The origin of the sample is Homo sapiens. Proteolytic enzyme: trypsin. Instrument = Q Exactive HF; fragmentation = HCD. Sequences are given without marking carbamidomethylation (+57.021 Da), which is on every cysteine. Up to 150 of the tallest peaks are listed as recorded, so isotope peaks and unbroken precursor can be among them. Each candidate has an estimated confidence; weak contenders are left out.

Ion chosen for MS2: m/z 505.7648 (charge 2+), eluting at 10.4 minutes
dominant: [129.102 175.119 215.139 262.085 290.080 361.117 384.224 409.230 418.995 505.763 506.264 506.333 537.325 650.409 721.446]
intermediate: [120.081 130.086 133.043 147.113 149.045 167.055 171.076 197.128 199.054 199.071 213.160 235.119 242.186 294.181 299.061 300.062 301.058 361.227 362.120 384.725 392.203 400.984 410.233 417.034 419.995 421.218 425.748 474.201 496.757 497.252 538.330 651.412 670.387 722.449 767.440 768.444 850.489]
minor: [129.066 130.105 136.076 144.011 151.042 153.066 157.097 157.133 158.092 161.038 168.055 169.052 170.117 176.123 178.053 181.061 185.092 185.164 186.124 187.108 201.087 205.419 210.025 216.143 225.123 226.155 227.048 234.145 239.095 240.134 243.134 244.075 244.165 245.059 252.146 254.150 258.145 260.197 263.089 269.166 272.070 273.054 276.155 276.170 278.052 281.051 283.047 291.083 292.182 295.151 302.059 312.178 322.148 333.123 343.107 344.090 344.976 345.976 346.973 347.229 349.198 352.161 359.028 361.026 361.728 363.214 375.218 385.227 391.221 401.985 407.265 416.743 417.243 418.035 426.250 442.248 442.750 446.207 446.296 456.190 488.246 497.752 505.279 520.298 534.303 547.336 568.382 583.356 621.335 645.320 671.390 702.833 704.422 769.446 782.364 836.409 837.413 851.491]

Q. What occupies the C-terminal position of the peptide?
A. Arginine (R)

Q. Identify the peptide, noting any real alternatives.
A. CEALKPHR
Estimated probability: 99%

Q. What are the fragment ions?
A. a1 = 133.043 | y1-NH3 = 158.092 | y1 = 175.119 | y1 iso1 = 176.123 | internal EA = 201.087 | internal KP = 226.155 | internal PH = 235.119 | internal LK = 242.186 | a2 = 262.085 | a2 iso1 = 263.089 | y4++ = 269.166 | b2-H2O = 272.070 | b2 = 290.080 | b2 iso1 = 291.083 | y2-NH3 = 295.151 | y2 = 312.178 | a3 = 333.123 | b3-H2O = 343.107 | b3 = 361.117 | y6++ = 361.227 | y6++ iso1 = 361.728 | b3 iso1 = 362.120 | internal KPH = 363.214 | y3-H2O = 391.221 | y3-NH3 = 392.203 | y3 = 409.230 | y3 iso1 = 410.233 | y7-H2O++ = 416.743 | y7-H2O++ iso1 = 417.243 | y7++ = 425.748 | y7++ iso1 = 426.250 | a4 = 446.207 | b4-H2O = 456.190 | b4 = 474.201 | precursor-H2O++ = 496.757 | precursor-NH3++ = 497.252 | precursor-NH3++ iso1 = 497.752 | precursor++ = 505.763 | precursor++ iso1 = 506.264 | y4-NH3 = 520.298 | y4 = 537.325 | y4 iso1 = 538.330 | y5 = 650.409 | y5 iso1 = 651.412 | y6-NH3 = 704.422 | y6 = 721.446 | y6 iso1 = 722.449 | b7 = 836.409 | b7 iso1 = 837.413 | y7 = 850.489 | y7 iso1 = 851.491

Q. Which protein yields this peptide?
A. NACHT, LRR and PYD domains-containing protein 13 (NLRP13, Q86W25), residues 973 to 980.

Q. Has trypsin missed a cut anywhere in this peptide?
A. No, none.

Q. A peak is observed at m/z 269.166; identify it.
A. m/z 269.166 corresponds to y4++, i.e. the last 4 residues (KPHR), charge 2+.